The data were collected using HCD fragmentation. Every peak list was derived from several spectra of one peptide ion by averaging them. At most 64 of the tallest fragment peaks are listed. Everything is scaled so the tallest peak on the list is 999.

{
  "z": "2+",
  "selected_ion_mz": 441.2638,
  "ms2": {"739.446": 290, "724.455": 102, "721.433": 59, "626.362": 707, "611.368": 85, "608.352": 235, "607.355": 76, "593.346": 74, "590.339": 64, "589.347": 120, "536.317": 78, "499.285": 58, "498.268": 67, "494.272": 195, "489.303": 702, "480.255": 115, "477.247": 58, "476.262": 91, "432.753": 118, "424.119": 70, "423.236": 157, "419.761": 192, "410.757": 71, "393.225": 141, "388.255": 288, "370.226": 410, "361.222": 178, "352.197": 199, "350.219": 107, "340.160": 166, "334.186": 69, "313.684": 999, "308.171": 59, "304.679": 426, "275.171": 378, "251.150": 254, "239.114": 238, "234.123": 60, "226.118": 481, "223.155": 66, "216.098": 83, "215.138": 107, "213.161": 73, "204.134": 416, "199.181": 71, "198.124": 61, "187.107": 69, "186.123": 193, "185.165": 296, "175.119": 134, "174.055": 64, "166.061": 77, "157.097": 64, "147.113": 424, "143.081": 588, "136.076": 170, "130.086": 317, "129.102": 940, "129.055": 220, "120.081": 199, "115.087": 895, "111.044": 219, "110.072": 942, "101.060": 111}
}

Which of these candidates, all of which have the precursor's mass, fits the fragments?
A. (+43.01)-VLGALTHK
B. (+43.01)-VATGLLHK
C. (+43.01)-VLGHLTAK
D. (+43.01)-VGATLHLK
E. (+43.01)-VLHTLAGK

Answer: E, (+43.01)-VLHTLAGK. Matching the b and y ions to the spectrum gives 6 for A, 4 for B, 6 for C, 5 for D and 13 for E.

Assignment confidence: 99%
Fragment matches: 110.072 is Imm-H; 115.087 is a1; 129.102 is y1-18; 130.086 is y1-17; 143.081 is b1; 147.113 is y1; 186.123 is y2-18; 187.107 is y2-17; 204.134 is y2; 215.138 is internal TL; 223.155 is internal LH-28; 239.114 is internal HT; 251.150 is internal LH; 275.171 is y3; 304.679 is y6-18(2+); 313.684 is y6(2+); 334.186 is internal LHT-18; 352.197 is internal LHT; 361.222 is y7-18(2+); 370.226 is y7(2+); 388.255 is y4; 393.225 is b3; 423.236 is internal HTLA; 432.753 is precursor-17(2+); 476.262 is b4-18; 489.303 is y5; 494.272 is b4; 589.347 is b5-18; 607.355 is b5; 608.352 is y6-18; 626.362 is y6; 721.433 is y7-18; 739.446 is y7